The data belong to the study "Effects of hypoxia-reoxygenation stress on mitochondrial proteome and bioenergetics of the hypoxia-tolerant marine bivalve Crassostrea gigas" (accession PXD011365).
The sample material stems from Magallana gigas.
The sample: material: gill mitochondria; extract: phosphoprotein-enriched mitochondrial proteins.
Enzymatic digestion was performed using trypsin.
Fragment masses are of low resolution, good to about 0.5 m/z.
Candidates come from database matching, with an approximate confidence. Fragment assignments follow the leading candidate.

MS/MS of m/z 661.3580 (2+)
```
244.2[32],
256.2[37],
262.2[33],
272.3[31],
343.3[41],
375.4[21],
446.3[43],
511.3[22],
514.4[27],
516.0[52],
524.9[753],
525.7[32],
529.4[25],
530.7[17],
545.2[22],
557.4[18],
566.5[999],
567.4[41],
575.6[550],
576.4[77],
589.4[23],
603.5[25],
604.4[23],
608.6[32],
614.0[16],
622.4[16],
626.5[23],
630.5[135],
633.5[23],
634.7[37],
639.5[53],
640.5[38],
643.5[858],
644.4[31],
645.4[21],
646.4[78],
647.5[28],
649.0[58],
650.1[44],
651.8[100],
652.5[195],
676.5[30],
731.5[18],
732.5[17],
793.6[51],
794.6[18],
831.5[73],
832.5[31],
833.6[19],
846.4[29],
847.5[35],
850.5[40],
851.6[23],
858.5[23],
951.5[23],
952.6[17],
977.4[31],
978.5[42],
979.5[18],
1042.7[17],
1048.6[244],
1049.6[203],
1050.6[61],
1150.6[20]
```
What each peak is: 244.2 = y2-H2O, 256.2 = b3-H2O, 262.2 = y2, 343.3 = a4, 375.4 = y3, 446.3 = y4, 511.3 = b6-H2O, 524.9 = y10++, 529.4 = b6, 545.2 = y5, 566.5 = y11-H2O++, 575.6 = y11++, 646.4 = y6, 647.5 = y6 isotope, 652.5 = precursor-H2O++, 676.5 = b7, 793.6 = y7, 794.6 = y7 isotope, 850.5 = y8, 851.6 = y8 isotope, 858.5 = b9-H2O, 951.5 = y9, 952.6 = y9 isotope, 1042.7 = b11-H2O, 1048.6 = y10, 1049.6 = y10 isotope
Possible sequences:
- ATTPTGFTVALSR, secure, 99%
PTMs: none; Precursor error: -1.8 ppm; Matched intensity: 61%; Bond coverage: 10 of 12; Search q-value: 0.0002; Order taken from the database: A1-T2, S12-R13